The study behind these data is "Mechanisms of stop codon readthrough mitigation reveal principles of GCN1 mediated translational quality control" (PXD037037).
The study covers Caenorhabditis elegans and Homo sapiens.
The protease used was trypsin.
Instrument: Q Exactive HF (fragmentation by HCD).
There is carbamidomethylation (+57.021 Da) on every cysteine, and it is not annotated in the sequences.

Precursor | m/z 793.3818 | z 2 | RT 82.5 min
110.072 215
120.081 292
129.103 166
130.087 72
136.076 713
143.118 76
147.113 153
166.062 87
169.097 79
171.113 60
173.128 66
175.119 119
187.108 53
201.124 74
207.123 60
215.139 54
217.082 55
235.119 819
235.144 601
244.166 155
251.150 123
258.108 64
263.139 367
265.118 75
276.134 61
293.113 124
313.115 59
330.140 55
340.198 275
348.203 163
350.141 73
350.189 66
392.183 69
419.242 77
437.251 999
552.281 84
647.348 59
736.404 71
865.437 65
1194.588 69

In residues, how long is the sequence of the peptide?
Residue count: 14.

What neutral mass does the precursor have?
Using (m/z − 1.00728) × 2, the mass is 1584.749 Da.

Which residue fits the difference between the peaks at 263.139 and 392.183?
Taking the difference yields 129.044, in agreement with glutamate (E), residue mass 129.043.

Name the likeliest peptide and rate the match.
* VYESNQEAIDPHLA: confident, 99%

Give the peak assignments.
110.072: Imm-H
136.076: Imm-Y
207.123: internal-PH-CO
217.082: internal-ES
235.119: internal-PH
235.144: a2
251.150: internal-HL
258.108: internal-QE
263.139: b2
265.118: internal-YE-CO
293.113: internal-YE
330.140: internal-SNQ
340.198: y3
348.203: internal-PHL
392.183: b3
419.242: y4-H2O
437.251: y4
552.281: y5
647.348: y6-H2O
736.404: y7
865.437: y8
1194.588: y11

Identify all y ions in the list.
y3, y4, y5, y7, y8 and y11.

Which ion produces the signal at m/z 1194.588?
m/z 1194.588 is assigned as y11, that is, the last 11 residues (SNQEAIDPHLA), charge 1+.